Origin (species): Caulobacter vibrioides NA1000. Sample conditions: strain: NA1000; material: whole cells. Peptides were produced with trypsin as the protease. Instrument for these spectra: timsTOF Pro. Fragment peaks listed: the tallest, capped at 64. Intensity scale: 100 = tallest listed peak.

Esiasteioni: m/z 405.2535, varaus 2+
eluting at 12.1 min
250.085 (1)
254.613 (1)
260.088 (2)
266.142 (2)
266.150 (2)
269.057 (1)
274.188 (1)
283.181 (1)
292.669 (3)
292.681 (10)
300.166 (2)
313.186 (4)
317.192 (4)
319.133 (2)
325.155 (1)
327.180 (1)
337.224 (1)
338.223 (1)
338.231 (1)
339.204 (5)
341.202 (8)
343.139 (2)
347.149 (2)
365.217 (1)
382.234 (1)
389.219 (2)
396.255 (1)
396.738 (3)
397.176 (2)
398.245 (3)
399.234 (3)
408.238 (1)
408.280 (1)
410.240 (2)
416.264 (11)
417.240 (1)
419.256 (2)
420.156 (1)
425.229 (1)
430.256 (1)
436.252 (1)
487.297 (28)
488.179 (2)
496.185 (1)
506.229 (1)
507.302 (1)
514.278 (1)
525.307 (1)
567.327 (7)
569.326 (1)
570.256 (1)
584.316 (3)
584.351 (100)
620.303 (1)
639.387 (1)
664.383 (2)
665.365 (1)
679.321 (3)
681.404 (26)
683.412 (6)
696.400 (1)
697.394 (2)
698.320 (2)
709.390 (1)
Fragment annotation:
266.15  internal-PPA
292.68  y6++
300.17  y3-NH3+
313.19  internal-AVAA
317.19  y3+
339.20  internal-PAVA
341.20  y7++
365.22  internal-PPAV
396.74  precursor-NH3++
399.23  y4-NH3+
410.24  internal-PAVAA
416.26  y4+
436.25  internal-PPAVA
487.30  y5+
567.33  y6-NH3+
584.35  y6+
664.38  y7-NH3+
681.40  y7+
Proposed peptides:
1) KPPAVAAR	near certain
Chemical formula: C36H64N12O9
Calculated mass: 808.4919 Da
Explained intensity: 74%
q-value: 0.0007
Neutral mass: 808.492 Da
Order taken from the database: A6-R8